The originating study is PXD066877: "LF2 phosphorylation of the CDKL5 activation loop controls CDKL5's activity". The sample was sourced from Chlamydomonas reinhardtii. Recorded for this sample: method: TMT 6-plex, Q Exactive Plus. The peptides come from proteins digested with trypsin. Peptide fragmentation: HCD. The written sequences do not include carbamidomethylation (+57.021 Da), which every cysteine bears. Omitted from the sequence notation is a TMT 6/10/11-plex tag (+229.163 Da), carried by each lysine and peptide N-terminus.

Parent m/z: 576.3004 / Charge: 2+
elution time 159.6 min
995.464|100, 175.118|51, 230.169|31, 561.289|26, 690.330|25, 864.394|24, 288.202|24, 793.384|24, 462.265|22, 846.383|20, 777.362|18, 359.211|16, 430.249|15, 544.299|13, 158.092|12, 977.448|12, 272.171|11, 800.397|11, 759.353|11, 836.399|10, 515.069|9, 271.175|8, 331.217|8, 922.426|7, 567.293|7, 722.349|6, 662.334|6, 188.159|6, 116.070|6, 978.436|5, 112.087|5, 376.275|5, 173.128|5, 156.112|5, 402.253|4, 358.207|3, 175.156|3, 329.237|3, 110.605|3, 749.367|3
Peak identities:
- y1, 175.118
- whole tag, 230.169
- b3, 561.289
- b4, 690.330
- b6, 864.394
- y2, 288.202
- y7, 793.384
- y4, 462.265
- b6-H2O, 846.383
- b5, 777.362
- b1, 359.211
- b2, 430.249
- y1-NH3, 158.092
- b5-H2O, 759.353
- a6, 836.399
- y2-NH3, 271.175
- a1, 331.217
- parent-H2O++, 567.293
- y6, 722.349
- a4, 662.334
- immonium R-NH3, 112.087
- a2, 402.253
- y3-NH3, 358.207
- a5, 749.367
First choice: EAMESSIR, 99%
Elemental formula: C44[13C]4H83N12[15N]O17S; Calculated mass: 1150.5855 Da; Matched intensity: 65%; Bonds covered: 7 of 7; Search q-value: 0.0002; Source protein: Tektin (CHLREDRAFT_24358, A8J8F6); Protein positions: 463-470; Observed mass: 1150.586 Da